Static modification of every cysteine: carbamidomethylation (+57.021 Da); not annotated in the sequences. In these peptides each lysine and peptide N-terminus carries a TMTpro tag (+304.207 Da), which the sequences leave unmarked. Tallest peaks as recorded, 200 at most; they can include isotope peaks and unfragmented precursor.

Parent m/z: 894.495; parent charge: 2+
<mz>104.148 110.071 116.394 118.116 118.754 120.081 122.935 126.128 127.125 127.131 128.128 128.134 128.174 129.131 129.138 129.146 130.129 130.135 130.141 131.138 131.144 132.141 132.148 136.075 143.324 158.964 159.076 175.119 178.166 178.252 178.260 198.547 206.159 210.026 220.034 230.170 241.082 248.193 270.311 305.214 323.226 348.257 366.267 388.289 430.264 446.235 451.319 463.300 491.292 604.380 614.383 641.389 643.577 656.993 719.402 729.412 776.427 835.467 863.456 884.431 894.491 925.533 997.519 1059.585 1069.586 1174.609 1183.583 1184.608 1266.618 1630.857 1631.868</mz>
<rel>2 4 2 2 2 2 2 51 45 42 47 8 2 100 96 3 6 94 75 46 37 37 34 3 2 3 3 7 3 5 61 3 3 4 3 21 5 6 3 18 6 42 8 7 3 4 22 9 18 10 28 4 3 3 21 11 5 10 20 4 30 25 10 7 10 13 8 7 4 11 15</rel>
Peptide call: WLDGSPVDYK
Reliability: very strong
PTMs: only the fixed ones | Formula: C71[13C]14H128N14[15N]4O23 | Organism: Mus musculus | Precursor neutral mass: 1786.975 Da
Matched peaks: 126.128 reporter; 127.125 reporter; 127.131 reporter; 128.128 reporter; 128.134 reporter; 129.131 reporter; 129.138 reporter; 129.146 reporter; 130.129 reporter; 130.135 reporter; 130.141 reporter; 131.138 reporter; 131.144 reporter; 132.141 reporter; 132.148 reporter; 136.075 Y immonium; 305.214 intact tag; 451.319 y1; 463.300 a1; 491.292 b1; 604.380 b2; 614.383 y2; 719.402 b3; 729.412 y3; 776.427 b4; 835.467 a5; 863.456 b5; 894.491 precursor++; 925.533 y5; 1059.585 b7; 1069.586 y7; 1174.609 b8; 1184.608 y8

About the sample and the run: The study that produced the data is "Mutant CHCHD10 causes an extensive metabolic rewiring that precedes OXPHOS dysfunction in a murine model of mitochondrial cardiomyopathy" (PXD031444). Biological source: Mus musculus. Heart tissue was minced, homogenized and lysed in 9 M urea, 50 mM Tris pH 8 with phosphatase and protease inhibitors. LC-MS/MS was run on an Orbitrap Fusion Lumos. Sample conditions: material: heart. Proteolysis was carried out with trypsin. Data were collected with HCD fragmentation on Orbitrap Fusion Lumos.